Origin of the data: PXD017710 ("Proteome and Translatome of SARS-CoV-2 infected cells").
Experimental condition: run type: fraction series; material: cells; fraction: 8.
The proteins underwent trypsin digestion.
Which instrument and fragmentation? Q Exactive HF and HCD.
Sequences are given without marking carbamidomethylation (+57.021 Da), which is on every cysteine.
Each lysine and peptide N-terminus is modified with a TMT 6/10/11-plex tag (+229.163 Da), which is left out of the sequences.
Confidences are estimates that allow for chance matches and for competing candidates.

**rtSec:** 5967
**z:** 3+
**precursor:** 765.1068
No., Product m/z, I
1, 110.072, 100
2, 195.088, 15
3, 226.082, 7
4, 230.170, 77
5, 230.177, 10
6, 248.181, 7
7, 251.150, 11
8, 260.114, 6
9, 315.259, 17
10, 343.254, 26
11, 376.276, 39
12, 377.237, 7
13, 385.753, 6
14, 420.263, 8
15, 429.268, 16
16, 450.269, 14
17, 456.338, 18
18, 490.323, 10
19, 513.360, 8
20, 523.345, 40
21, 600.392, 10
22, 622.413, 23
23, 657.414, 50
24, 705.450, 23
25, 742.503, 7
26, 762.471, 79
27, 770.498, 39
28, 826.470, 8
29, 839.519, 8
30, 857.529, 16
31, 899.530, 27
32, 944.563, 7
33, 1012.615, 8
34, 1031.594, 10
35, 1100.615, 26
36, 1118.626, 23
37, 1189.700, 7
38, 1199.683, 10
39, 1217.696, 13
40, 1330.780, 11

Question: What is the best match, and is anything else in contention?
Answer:
#1 ILGSGISSSSVLHGM[Oxidation]VFK	confident, 99%

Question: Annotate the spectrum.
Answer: 110.072 = imm(H) | 195.088 = internal HG | 230.170 = intact tag | 251.150 = internal LH | 315.259 = a1 | 343.254 = b1 | 376.276 = y1 | 456.338 = b2 | 513.360 = b3 | 523.345 = y2 | 600.392 = b4 | 622.413 = y3 | 657.414 = b5 | 705.450 = y4-CH4SO | 742.503 = a6 | 762.471 = y5-CH4SO | 770.498 = b6 | 826.470 = y5 | 839.519 = b7-H2O | 857.529 = b7 | 899.530 = y6-CH4SO | 944.563 = b8 | 1012.615 = y7-CH4SO | 1031.594 = b9 | 1100.615 = b10-H2O | 1118.626 = b10 | 1189.700 = a11 | 1199.683 = b11-H2O | 1217.696 = b11 | 1330.780 = b12

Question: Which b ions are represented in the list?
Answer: b1, b2, b3, b4, b5, b6, b7, b8, b9, b10, b11 and b12.

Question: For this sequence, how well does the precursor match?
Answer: Calculation gives m/z 765.1045, hence an error of +3.0 ppm.